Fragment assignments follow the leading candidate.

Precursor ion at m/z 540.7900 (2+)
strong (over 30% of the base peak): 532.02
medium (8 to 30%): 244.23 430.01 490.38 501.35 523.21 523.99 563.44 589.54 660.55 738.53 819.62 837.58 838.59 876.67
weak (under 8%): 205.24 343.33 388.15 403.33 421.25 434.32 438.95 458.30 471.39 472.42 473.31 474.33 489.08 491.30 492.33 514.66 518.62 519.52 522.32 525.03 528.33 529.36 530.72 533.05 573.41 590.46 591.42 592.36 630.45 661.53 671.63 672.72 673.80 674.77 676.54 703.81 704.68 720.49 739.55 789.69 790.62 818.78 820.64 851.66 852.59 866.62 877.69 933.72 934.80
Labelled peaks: 532.02 (parent-H2O^2) | 837.58 (b8) | 563.44 (a6) | 660.55 (y6) | 430.01 (y8-H2O^2) | 876.67 (y8) | 819.62 (b8-H2O) | 244.23 (y2) | 589.54 (y5) | 490.38 (y4) | 838.59 (b8+i) | 738.53 (b7) | 661.53 (y6+i) | 933.72 (y9) | 789.69 (y7) | 877.69 (y8+i) | 591.42 (b6) | 343.33 (y3) | 820.64 (b8-H2O+i) | 934.80 (y9+i) | 421.25 (b4) | 403.33 (b4-H2O) | 492.33 (b5) | 790.62 (y7+i) | 590.46 (y5+i) | 491.30 (y4+i) | 472.42 (y4-H2O) | 739.55 (b7+i) | 720.49 (b7-H2O) | 573.41 (b6-H2O) | 592.36 (b6+i) | 205.24 (b2)
Candidate: FGSEAVFVPK
Certainty: confident, 99%
Other contenders: -
Molecular formula: C52H77N11O14
Theoretical neutral mass: 1079.5651 Da
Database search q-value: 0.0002

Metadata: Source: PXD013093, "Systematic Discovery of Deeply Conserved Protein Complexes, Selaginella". The biological source of the sample is Selaginella moellendorffii. The sample: run type: fraction series; material: green tissue; extract: native protein extract, size exclusion chromatography; fraction: SEC fraction 23. The sample was digested using trypsin. What were the spectra measured on? Orbitrap Fusion Lumos. The fragment scans are low resolution (about ±0.5 m/z).